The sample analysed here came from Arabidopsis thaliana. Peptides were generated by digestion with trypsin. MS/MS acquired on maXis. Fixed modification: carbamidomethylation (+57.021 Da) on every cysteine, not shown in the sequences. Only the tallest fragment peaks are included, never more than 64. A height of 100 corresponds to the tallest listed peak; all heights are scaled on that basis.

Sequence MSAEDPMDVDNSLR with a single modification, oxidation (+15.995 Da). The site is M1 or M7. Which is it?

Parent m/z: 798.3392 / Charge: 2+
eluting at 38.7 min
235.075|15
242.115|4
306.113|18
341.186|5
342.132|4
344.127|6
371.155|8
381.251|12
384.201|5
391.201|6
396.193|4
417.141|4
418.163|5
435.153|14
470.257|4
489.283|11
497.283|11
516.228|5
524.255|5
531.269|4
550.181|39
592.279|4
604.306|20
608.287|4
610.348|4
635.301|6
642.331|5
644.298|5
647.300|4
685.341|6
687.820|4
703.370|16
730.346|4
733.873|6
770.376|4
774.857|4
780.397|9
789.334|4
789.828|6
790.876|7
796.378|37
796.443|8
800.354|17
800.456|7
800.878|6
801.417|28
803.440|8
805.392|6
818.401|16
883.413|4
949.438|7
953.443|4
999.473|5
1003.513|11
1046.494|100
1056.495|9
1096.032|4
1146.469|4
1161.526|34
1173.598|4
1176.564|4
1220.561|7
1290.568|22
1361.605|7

The modified site is M1, giving M[Oxidation]SAEDPMDVDNSLR. Evidence: b5 at 550.181, y9 at 1046.494 and y10 at 1161.526. Fits M1. Does not fit M7.

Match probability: 0.99
Peak assignments:
b2	235.075
b3-CH4SO	242.115
b3	306.113
internal-EDP	342.132
internal-DPM	344.127
b4-CH4SO	371.155
b4-H2O	417.141
b4	435.153
y4	489.283
b5	550.181
y5	604.306
y6	703.370
parent-H2O++	789.334
parent-NH3++	789.828
y7	818.401
y8	949.438
y9	1046.494
y10	1161.526
y11	1290.568
y12	1361.605